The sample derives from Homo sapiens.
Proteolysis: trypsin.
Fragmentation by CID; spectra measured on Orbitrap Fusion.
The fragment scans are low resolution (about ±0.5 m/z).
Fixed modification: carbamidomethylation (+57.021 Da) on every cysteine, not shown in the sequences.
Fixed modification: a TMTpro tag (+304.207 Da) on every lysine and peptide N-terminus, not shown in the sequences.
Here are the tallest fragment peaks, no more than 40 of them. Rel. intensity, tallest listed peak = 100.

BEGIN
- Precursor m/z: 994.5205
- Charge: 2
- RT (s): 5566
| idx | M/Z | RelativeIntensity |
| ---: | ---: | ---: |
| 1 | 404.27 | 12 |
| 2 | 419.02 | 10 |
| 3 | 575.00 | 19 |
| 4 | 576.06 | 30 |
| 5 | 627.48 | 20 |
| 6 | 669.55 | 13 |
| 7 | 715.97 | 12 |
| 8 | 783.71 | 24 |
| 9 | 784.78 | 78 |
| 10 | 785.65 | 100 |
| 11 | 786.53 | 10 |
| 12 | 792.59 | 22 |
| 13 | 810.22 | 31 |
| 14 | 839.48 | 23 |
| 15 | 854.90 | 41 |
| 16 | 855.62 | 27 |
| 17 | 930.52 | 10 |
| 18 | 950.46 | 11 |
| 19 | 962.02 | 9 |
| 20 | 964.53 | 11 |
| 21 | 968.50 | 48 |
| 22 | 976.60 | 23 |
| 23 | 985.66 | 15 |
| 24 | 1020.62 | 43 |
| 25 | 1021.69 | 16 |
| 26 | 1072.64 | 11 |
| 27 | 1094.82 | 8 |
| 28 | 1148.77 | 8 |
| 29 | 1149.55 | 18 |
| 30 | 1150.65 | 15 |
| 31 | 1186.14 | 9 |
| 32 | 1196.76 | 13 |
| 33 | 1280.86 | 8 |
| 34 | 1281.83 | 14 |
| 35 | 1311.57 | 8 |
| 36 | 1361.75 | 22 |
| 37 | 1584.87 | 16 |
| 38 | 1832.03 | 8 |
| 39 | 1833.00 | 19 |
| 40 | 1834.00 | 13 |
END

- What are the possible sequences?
  VTATDLDEPDTLHTR, secure, 99%

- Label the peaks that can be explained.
  y8 968.50
b7 1020.62
y7 839.48
b5 792.59
b10 1361.75
y5 627.48
b8 1149.55
y14 1584.87
b7 isotope 1021.69
parent-H2O++ 985.66
b8 isotope 1150.65
y10 1196.76
b1 404.27
y8-H2O 950.46
y11 1311.57

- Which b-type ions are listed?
  b1, b5, b7, b8 and b10.

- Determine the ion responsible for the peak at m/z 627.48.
  m/z 627.48, ion y5, the last 5 residues (TLHTR), charge 1+.

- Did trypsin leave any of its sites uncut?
  Count: 0.